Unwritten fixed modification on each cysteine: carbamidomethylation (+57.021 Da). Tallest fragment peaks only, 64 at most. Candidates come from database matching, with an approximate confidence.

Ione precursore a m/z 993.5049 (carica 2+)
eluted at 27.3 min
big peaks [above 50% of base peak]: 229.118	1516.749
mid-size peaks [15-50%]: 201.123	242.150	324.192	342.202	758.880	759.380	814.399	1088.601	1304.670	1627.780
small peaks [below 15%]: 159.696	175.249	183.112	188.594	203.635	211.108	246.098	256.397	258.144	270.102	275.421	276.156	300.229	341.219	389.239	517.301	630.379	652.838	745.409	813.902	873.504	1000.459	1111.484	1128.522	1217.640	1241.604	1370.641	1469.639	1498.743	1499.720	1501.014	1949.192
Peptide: EVIQPDSENTKDLQLEK
Match probability: 99%
Elemental formula: C84H140N22O33; Monoisotopic mass: 1984.9953 Da; Precursor error: -0.0 ppm; Backbone bonds with an ion: 12 of 16; Source protein: VWFA domain-containing protein (Fjoh_2058, A5FI82); Protein positions: 1164-1180; Organism: Flavobacterium johnsoniae; Precursor neutral mass: 1984.995 Da; Residues the ladder does not order: E1-V2, P5-D6, N9-T10, E16-K17
Assigned peaks:
- 201.12: a2+
- 211.11: b2-H2O+
- 229.12: b2+
- 242.15: int(IQ)
- 258.14: y2-H2O+
- 276.16: y2+
- 324.19: b3-H2O+
- 341.22: int(VIQ)
- 342.20: b3+
- 389.24: y3+
- 517.30: y4+
- 630.38: y5+
- 652.84: y11++
- 745.41: y6+
- 758.88: y13++
- 759.38: y13++ M+1
- 813.90: y14-H2O++
- 814.40: y14-NH3++
- 873.50: y7+
- 1088.60: y9+
- 1217.64: y10+
- 1241.60: b11+
- 1304.67: y11+
- 1498.74: y13-H2O+
- 1499.72: y13-NH3+
- 1516.75: y13+
- 1627.78: y14-NH3+

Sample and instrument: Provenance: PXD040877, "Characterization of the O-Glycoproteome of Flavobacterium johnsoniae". The sample is from Flavobacterium johnsoniae UW101. Sample details: strain: UW101; extract: SDS-PAGE gel bands, trypsin digest. Digestion enzyme: trypsin. Spectra were acquired on Orbitrap Fusion Lumos.